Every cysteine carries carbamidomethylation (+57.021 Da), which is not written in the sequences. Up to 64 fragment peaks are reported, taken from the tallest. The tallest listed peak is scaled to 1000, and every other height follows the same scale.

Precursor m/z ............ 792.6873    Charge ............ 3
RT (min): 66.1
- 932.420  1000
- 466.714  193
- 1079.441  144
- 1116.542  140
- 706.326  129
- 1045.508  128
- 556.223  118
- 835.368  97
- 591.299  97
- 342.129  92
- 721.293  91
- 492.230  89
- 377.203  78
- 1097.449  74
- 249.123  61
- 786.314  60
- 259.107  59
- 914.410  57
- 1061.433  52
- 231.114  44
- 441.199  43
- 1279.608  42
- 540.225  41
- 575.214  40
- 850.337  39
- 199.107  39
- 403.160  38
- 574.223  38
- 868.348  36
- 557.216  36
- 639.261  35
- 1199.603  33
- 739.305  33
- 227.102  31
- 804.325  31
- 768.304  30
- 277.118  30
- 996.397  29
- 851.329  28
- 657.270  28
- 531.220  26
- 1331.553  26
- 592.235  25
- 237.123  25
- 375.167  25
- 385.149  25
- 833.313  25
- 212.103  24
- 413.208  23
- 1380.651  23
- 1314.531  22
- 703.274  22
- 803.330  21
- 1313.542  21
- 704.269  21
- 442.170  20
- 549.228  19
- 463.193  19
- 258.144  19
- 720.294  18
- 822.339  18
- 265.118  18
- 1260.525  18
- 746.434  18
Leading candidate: EFGSGNFEQTYALPEDVDTEK (firm)
Elemental formula: C104H150N24O40
Theoretical neutral mass: 2375.0441 Da
Precursor mass error: -1.7 ppm
Explained intensity: 82%
Bonds covered: 14 of 20
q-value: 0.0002
From protein: Small heat shock protein (hsp20, D8DUD3)
Organism: Segatella baroniae
Neutral mass: 2375.040 Da
Stretches of unproven order: E1-F2, G3-N6, T19-K21
Interpreted peaks:
- 932.420  1000 y_8
- 466.714  193 y_8 2+
- 1079.441  144 b_10-H2O
- 1116.542  140 y_10
- 706.326  129 y_6
- 1045.508  128 y_9
- 556.223  118 internal PEDVD
- 835.368  97 y_7
- 591.299  97 y_5
- 342.129  92 internal PED
- 721.293  91 b_7-H2O
- 492.230  89 y_4
- 377.203  78 y_3
- 1097.449  74 b_10
- 249.123  61 a_2
- 786.314  60 none
- 259.107  59 b_2-H2O
- 914.410  57 y_8-H2O
- 1061.433  52 none
- 231.114  44 none
- 441.199  43 internal PEDV
- 1279.608  42 y_11
- 540.225  41 none
- 575.214  40 b_6-NH3
- 850.337  39 b_8-H2O
- 199.107  39 internal PE-CO
- 403.160  38 b_4-H2O
- 574.223  38 b_6-H2O
- 868.348  36 b_8
- 557.216  36 none
- 639.261  35 none
- 1199.603  33 none
- 739.305  33 b_7
- 227.102  31 internal PE
- 804.325  31 none
- 768.304  30 none
- 277.118  30 b_2
- 996.397  29 b_9
- 851.329  28 none
- 657.270  28 internal PEDVDT
- 531.220  26 none
- 1331.553  26 b_12
- 592.235  25 b_6
- 237.123  25 internal TY-CO
- 375.167  25 none
- 385.149  25 none
- 833.313  25 none
- 212.103  24 none
- 413.208  23 none
- 1380.651  23 y_12
- 1314.531  22 b_12-NH3
- 703.274  22 none
- 803.330  21 none
- 1313.542  21 b_12-H2O
- 704.269  21 none
- 442.170  20 none
- 549.228  19 none
- 463.193  19 none
- 258.144  19 y_2-H2O
- 720.294  18 none
- 822.339  18 none
- 265.118  18 internal TY
- 1260.525  18 b_11
- 746.434  18 none

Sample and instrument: The sample originates from Segatella baroniae B14. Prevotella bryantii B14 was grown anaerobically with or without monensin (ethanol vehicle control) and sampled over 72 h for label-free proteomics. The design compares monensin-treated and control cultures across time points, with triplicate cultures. Sample conditions: strain: B14; material: cells; medium: M2-B. Digestion enzyme: trypsin. Precursors were fragmented using HCD; instrument: Q Exactive HF.